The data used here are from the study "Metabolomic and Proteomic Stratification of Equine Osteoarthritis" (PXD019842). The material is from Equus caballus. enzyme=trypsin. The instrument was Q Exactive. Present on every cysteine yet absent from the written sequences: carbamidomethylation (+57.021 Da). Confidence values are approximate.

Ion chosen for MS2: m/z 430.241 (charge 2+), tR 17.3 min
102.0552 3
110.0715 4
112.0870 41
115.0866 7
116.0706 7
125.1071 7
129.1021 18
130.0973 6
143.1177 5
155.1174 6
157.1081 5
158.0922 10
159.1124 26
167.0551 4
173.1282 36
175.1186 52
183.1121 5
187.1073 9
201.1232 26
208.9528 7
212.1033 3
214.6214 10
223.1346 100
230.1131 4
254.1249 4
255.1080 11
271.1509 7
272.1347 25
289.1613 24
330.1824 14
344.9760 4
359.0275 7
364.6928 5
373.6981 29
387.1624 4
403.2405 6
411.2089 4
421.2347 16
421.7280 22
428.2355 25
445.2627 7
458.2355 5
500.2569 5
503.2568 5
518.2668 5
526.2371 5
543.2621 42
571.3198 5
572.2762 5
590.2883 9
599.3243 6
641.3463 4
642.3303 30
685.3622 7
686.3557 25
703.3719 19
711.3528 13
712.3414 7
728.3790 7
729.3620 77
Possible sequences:
* LSVDRNR 75%
Observed mass: 858.467 Da
Matched peaks:
112.0870,immonium R-NH3
157.1081,y1-H2O
158.0922,y1-NH3
159.1124,internal SV-CO
173.1282,a2
175.1186,y1
183.1121,b2-H2O
187.1073,internal SV
201.1232,b2
271.1509,y2-H2O
272.1347,y2-NH3
289.1613,y2
330.1824,y5(2+)
364.6928,y6-H2O(2+)
373.6981,y6(2+)
421.2347,prec-H2O(2+)
421.7280,prec-NH3(2+)
428.2355,y3-NH3
445.2627,y3
458.2355,internal SVDR
543.2621,y4-NH3
571.3198,b5
641.3463,y5-H2O
642.3303,y5-NH3
685.3622,b6
728.3790,y6-H2O
729.3620,y6-NH3